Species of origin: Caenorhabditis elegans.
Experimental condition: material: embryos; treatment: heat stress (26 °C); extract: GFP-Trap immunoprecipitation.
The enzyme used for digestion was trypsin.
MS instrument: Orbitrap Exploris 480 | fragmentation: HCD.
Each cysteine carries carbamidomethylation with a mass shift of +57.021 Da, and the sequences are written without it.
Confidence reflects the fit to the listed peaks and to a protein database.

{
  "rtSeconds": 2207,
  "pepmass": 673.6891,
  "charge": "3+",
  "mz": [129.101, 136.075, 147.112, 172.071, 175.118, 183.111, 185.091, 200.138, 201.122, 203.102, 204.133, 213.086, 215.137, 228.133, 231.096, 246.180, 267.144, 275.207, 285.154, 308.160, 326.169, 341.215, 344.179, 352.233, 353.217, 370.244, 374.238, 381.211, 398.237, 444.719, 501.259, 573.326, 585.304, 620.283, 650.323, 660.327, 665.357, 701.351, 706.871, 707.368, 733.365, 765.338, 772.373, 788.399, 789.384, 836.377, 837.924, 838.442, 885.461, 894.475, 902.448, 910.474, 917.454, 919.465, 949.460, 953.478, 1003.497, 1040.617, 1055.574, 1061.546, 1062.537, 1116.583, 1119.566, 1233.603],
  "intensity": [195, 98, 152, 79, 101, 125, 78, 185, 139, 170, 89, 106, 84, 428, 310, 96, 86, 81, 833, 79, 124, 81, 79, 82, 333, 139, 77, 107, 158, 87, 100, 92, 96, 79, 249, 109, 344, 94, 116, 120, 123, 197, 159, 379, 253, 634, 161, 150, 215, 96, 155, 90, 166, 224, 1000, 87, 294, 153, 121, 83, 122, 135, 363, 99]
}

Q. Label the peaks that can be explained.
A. 147.112 -> y1, 275.207 -> y2, 620.283 -> y5, 733.365 -> y6, 919.465 -> y8, 953.478 -> y18 2+, 201.122 -> b2, 444.719 -> b9 2+, 501.259 -> b10 2+, 129.101 -> y1-H2O, 902.448 -> y8-NH3, 183.111 -> b2-H2O, 353.217 -> b4-H2O, 585.304 -> b12-H2O 2+

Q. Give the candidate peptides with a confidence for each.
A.
- LSGLGHAHDLVSVIDDDKK (almost certain, 99%)